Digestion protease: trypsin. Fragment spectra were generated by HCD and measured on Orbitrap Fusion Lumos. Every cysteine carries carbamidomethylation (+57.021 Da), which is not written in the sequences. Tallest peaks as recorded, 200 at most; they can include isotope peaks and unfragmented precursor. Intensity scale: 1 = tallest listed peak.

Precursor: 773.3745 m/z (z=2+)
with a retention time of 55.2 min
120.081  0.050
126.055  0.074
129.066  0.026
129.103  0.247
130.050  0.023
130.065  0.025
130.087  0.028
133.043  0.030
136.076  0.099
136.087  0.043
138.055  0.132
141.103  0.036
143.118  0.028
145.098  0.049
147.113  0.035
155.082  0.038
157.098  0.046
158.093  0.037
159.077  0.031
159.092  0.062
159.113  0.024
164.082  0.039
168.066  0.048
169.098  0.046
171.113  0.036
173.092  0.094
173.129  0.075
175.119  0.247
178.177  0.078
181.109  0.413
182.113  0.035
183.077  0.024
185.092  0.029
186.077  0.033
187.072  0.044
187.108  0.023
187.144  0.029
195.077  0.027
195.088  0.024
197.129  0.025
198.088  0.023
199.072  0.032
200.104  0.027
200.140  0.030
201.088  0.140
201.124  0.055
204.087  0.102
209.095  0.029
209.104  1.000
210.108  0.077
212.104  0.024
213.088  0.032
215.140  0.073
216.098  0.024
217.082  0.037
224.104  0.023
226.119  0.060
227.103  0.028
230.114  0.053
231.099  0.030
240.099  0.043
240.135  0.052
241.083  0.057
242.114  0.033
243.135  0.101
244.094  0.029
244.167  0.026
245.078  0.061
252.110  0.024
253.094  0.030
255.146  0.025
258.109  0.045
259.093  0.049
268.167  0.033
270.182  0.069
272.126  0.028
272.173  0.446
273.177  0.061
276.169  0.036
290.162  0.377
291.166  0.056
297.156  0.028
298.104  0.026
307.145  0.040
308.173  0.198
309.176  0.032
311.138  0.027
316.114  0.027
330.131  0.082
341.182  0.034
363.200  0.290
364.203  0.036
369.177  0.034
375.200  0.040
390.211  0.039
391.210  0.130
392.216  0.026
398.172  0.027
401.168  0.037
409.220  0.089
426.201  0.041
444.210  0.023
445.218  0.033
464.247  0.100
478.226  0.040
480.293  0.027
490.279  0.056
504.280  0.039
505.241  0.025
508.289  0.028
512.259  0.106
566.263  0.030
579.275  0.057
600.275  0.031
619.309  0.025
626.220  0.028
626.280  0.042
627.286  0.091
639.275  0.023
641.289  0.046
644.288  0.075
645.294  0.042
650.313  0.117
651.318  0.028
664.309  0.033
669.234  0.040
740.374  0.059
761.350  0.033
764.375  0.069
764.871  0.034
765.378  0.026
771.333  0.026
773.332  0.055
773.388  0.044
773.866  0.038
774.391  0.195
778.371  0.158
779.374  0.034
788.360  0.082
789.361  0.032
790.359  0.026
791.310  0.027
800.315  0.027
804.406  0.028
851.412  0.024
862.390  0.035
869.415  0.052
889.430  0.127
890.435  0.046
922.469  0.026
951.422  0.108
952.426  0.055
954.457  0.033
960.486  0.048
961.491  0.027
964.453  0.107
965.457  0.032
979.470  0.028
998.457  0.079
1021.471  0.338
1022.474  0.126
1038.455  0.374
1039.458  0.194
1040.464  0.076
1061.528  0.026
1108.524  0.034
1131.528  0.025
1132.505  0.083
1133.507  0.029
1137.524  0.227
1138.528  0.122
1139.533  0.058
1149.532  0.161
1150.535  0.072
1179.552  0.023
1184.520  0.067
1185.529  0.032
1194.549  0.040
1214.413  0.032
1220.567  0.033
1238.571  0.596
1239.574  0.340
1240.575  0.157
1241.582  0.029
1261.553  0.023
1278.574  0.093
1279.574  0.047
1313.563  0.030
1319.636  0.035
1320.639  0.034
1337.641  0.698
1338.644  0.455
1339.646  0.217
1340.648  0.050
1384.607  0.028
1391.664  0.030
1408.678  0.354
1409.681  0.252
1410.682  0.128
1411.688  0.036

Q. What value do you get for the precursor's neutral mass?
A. Neutral mass = 2 × (m/z − 1.00728) = 1544.734 Da.

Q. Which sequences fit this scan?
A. HAVTVSYFYDSTR
Match confidence: 0.99

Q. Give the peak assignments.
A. 209.104 b2, 1337.641 y11, 1238.571 y10, 1338.644 y11 iso1, 181.109 a2, 290.162 b3-H2O, 1038.455 y8, 1408.678 y12, 1239.574 y10 iso1, 363.200 y3, 1409.681 y12 iso1, 175.119 y1, 1137.524 y9, 1339.646 y11 iso2, 308.173 b3, 1039.458 y8 iso1, 1240.575 y10 iso2, 391.210 b4-H2O, 1410.682 y12 iso2, 1138.528 y9 iso1, 951.422 y7, 136.076 Y immonium, 409.220 b4, 788.360 y6, 210.108 b2 iso1, 1040.464 y8 iso2, 173.129 internal VT-CO, 740.374 b7-H2O, 1139.533 y9 iso2, 291.166 b3-H2O iso1, 490.279 b5-H2O, 201.124 internal VT, 952.426 y7 iso1, 120.081 F immonium, 1340.648 y11 iso3, 641.289 y5, 169.098 internal VS-H2O, 478.226 y4, 158.093 y1-NH3, 364.203 y3 iso1, 276.169 y2, 1411.688 y12 iso3, 171.113 internal AV, 182.113 a2 iso1, 1319.636 y11-H2O, 1320.639 y11-H2O iso1, 1220.567 y10-H2O, 789.361 y6 iso1, 309.176 b3 iso1, 1241.582 y10 iso3, 508.289 b5, 143.118 internal AV-CO, 480.293 a5, 311.138 internal YF, 398.172 internal SYF, 771.333 y6-NH3, 790.359 y6 iso2, 392.216 b4-H2O iso1, 159.113 internal VS-CO, 187.108 internal VS

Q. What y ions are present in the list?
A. y1, y2, y3, y4, y5, y6, y7, y8, y9, y10, y11 and y12.

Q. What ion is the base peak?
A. The signal at m/z 209.104 corresponds to b2, namely the first 2 residues (HA), charge 1+.

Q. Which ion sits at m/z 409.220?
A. The signal at m/z 409.220 is annotated b4: the first 4 residues (HAVT), charge 1+.

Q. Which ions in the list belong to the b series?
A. b2, b3, b4 and b5.